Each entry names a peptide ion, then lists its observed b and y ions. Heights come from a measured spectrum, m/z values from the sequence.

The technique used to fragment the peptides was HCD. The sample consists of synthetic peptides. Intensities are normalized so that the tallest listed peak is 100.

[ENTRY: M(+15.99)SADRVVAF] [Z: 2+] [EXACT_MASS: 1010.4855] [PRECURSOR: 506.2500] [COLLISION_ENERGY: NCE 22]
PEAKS
166.0863 [54] y1
235.0747 [16] b2
237.1234 [85] y2
306.1118 [5] b3
336.1918 [7] y3
338.6578 [13] b6 2+
388.1920 [42] b7 2+
421.1388 [2] b4
423.7105 [83] b8 2+
577.2399 [2] b5
591.3613 [3] y5
676.3083 [22] b6
706.3882 [13] y6
775.3767 [100] b7
777.4254 [21] y7
846.4138 [62] b8
864.4574 [12] y8

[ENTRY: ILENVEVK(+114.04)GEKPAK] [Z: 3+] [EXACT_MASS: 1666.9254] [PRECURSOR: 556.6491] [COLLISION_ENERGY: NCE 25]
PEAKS
147.1128 [1] y1
227.1754 [15] b2
315.2027 [4] y3
356.2180 [2] b3
436.2534 [2] y7 2+
443.2976 [2] y4
485.7876 [2] y8 2+
550.3090 [5] y9 2+
569.3293 [1] b5
599.8431 [5] y10 2+
629.3617 [5] y6
656.8646 [17] y11 2+
721.3859 [100] y12 2+
777.9279 [48] y13 2+
871.4996 [3] y7
970.5680 [2] y8
1099.6106 [2] y9

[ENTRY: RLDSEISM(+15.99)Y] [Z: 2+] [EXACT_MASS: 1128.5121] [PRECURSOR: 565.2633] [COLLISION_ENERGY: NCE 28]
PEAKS
182.0812 [33] y1
270.1924 [1] b2
301.1506 [2] b5 2+
329.1166 [35] y2
357.6927 [2] b6 2+
385.2194 [8] b3
401.2087 [9] b7 2+
416.1486 [25] y3
472.2514 [4] b4
474.7264 [5] b8 2+
529.2327 [2] y4
601.2940 [74] b5
714.3781 [100] b6
801.4101 [54] b7
948.4455 [46] b8